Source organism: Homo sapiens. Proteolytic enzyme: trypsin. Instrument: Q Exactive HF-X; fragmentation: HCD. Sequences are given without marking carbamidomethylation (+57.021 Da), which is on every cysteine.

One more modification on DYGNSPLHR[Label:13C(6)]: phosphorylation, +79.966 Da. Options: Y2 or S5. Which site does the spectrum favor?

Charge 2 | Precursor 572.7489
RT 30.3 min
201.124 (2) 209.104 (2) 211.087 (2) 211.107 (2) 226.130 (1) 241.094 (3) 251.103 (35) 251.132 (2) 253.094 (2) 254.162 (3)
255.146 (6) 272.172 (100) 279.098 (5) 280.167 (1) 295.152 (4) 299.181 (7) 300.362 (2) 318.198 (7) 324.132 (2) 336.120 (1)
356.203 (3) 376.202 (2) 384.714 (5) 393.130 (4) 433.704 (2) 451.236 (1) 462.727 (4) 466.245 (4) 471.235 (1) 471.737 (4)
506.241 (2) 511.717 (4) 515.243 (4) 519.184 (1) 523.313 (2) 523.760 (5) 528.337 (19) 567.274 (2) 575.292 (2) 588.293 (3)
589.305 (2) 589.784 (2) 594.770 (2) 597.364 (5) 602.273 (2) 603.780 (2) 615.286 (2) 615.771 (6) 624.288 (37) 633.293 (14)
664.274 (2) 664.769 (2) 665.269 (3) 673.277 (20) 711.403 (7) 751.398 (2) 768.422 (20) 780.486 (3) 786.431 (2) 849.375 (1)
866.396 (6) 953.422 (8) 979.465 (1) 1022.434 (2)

The site is S5, and the peptide is written DYGNS[Phospho]PLHR[Label:13C(6)]. ion(s): b2 at 279.098, y7(2+) at 433.704 and y7 at 866.396 | fits: S5 | does not fit: Y2.

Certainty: 0.99
Peak labels: 251.10 -> a2, 279.10 -> b2, 299.18 -> y5-98(2+), 318.20 -> y2, 336.12 -> b3, 356.20 -> y6-98(2+), 384.71 -> y7-98(2+), 433.70 -> y7(2+), 466.25 -> y8-98(2+), 519.18 -> b5-98, 523.76 -> p-98(2+), 528.34 -> y4, 597.36 -> y5-98, 711.40 -> y6-98, 768.42 -> y7-98, 849.38 -> y7-17, 866.40 -> y7